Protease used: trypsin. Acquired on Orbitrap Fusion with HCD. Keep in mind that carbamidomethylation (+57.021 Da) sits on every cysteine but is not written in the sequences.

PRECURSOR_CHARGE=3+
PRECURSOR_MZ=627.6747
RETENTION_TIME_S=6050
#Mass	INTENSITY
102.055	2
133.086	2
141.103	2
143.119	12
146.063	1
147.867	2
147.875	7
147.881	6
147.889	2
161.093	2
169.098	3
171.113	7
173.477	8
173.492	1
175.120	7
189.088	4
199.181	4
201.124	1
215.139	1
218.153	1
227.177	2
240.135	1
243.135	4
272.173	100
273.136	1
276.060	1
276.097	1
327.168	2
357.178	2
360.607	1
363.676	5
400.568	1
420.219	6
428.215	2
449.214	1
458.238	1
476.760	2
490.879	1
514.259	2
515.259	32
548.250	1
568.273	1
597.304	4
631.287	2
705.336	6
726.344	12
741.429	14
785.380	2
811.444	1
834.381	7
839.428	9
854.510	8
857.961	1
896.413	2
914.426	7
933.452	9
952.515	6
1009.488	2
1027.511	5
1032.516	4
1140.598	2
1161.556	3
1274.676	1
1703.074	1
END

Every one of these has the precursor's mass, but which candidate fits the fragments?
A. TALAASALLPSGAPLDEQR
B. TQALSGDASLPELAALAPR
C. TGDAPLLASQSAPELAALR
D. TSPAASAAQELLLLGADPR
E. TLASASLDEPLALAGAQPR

TSPAASAAQELLLLGADPR, listed as D. Matched fragment ions of the b and y series: 1 for A, 2 for B, 1 for C, 13 for D and 3 for E.

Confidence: almost certain, 99%
Ion assignments: y2 272.17, y5 515.26, y7 741.43, int. LG-CO 143.12, y8 854.51, b10 914.43, int. LG 171.11, y1 175.12, b11 1027.51, b2 189.09, int. EL 243.14, int. LL-CO 199.18, int. PA 169.10, a2 161.09, b12 1140.60, imm. E 102.06, b9 785.38, int. LL 227.18, b5 428.22, int. PA-CO 141.10, b4 357.18, b10-H2O 896.41, int. SPAA 327.17, y4 458.24, int. PAA 240.14, int. EL-CO 215.14, b7-H2O 568.27